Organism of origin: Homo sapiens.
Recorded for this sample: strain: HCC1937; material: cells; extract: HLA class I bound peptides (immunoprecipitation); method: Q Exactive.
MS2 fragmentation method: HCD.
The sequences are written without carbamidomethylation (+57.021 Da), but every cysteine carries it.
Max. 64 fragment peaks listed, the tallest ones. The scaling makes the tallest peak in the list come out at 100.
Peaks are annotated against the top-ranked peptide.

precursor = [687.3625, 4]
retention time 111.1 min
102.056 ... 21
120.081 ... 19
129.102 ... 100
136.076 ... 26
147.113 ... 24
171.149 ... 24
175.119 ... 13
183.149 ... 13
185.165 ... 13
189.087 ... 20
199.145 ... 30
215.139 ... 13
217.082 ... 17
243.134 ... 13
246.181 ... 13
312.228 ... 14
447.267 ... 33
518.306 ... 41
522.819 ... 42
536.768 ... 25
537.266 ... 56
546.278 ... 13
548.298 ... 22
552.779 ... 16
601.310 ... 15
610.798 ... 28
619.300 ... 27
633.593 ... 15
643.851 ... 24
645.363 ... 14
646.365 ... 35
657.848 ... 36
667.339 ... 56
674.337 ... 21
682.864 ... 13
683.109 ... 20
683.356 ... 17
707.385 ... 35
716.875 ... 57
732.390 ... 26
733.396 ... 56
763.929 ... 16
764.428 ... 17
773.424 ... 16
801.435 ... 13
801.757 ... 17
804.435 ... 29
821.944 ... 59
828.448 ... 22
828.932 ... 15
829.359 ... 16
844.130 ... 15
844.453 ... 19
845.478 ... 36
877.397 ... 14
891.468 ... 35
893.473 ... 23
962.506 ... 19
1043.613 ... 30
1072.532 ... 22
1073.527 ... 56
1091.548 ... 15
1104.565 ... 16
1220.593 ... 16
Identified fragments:
129.10: y1-H2O
821.94: y16²⁺
716.88: y14²⁺
667.34: y13²⁺
1073.53: y11-H2O
733.40: y7
537.27: y11-H2O²⁺
518.31: y5
657.85: b12²⁺
891.47: y9
646.37: y6
707.39: b13²⁺
447.27: y4
804.44: y8
610.80: y12²⁺
147.11: y1
828.45: b15²⁺
548.30: y16³⁺
674.34: b6
102.06: Imm-E
189.09: a2
683.11: precursor-NH3⁴⁺
962.51: y10
764.43: b14²⁺ isotope
217.08: b2
683.36: precursor-NH3⁴⁺ isotope
1104.57: b10
1220.59: y12
763.93: b14²⁺
773.42: y15²⁺
552.78: b10²⁺
1091.55: y11
601.31: b11²⁺
844.13: y24³⁺
243.13: int LE
682.86: precursor-H2O⁴⁺
546.28: y11²⁺
215.14: int TL
Putative peptide: SEKDTLKTSNPLVLEEASASQAGSRK (0.99)
Modifications: none
Calculated monoisotopic mass: 2745.4145 Da
Error: +2.3 ppm
Intensity explained: 67%
Bonds covered: 16 of 25
Protein: ATP-binding cassette sub-family F member 3 (ABCF3, Q9NUQ8)
Residues: 138-163
Organism: Homo sapiens